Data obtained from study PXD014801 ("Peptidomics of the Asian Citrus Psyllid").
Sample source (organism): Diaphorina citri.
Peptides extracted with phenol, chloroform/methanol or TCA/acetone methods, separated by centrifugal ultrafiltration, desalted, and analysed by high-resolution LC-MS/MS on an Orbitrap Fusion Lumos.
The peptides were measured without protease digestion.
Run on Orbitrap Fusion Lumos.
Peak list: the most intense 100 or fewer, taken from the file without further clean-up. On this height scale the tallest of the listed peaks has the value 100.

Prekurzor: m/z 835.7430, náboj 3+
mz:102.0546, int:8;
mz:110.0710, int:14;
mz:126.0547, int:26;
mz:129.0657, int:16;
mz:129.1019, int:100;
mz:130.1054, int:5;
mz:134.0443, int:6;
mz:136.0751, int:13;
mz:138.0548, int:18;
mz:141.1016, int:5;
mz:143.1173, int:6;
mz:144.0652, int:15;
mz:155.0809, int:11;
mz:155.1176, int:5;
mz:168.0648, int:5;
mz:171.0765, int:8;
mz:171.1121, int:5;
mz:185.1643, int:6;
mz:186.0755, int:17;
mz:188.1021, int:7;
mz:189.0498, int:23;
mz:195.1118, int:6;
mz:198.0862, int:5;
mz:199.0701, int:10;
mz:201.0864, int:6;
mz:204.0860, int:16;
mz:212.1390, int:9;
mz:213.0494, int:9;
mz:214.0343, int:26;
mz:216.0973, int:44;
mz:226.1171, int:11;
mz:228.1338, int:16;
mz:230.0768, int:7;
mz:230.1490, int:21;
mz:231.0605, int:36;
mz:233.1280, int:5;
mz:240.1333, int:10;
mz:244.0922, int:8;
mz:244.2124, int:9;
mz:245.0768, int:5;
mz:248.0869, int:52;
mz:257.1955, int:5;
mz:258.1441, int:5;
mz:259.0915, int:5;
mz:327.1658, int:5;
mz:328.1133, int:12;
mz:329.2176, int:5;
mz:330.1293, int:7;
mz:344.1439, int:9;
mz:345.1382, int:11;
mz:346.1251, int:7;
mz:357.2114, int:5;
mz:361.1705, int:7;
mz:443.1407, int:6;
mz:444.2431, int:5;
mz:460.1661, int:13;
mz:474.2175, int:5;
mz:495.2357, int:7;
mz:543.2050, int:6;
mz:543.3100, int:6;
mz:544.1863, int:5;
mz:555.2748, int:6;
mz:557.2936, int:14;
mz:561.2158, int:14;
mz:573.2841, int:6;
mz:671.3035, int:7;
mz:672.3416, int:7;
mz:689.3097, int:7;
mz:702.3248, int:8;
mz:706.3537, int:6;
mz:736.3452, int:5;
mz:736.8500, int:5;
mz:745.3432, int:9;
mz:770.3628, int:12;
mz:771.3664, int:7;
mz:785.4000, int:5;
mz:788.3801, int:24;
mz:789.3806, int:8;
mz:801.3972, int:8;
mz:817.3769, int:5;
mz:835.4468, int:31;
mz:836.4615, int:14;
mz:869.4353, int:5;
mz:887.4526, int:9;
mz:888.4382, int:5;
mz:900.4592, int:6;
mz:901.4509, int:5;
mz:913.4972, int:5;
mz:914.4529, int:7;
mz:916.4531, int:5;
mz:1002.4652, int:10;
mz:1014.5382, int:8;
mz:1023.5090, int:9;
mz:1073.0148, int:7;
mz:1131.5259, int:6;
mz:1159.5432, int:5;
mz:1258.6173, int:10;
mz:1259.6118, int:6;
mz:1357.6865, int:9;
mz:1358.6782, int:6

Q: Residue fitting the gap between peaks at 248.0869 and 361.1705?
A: The two peaks differ by 113.0836; this matches leucine or isoleucine (L/I), residue mass 113.0841.

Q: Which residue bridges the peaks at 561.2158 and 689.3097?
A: The gap equals 128.0939 and corresponds to lysine (K), which has a residue mass of 128.0950.

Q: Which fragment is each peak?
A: 248.09 y2, 216.10 b2, 231.06 y2-NH3, 788.38 b7, 561.22 b5, 460.17 b4, 328.11 b3-NH3, 770.36 b7-H2O, 345.14 b3, 199.07 b2-NH3, 1002.47 b9, 745.34 b13 2+, 344.14 y3-NH3, 887.45 b8, 1023.51 b18 2+, 1357.69 y12-NH3, 102.05 immonium E, 1014.54 y18-H2O 2+, 789.38 b7 isotope, 361.17 y3, 346.13 internal EDT, 188.10 a2, 771.37 b7-H2O isotope, 671.30 b6-H2O, 330.13 internal EEA, 689.31 b6, 230.08 y2-H2O, 1073.01 b19 2+, 914.45 b16-H2O 2+, 443.14 b4-NH3, 134.04 y1, 1358.68 y12-NH3 isotope, 573.28 y10 2+, 543.21 b5-H2O, 1131.53 b10, 900.46 y16-NH3 2+, 198.09 b2-H2O, 474.22 internal EDTK, 736.85 b13-NH3 2+, 736.35 b13-H2O 2+, 357.21 internal KEV, 444.24 internal DTKV, 869.44 b8-H2O, 329.22 internal TKV, 544.19 b5-NH3

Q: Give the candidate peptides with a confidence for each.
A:
- TNEDTKVVDETKEVKEEAVIND, probability 0.99

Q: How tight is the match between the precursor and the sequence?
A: The theoretical value, m/z 835.7449, yields a relative error of -2.3 ppm.

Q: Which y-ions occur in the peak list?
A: y1, y2, y3 and y10.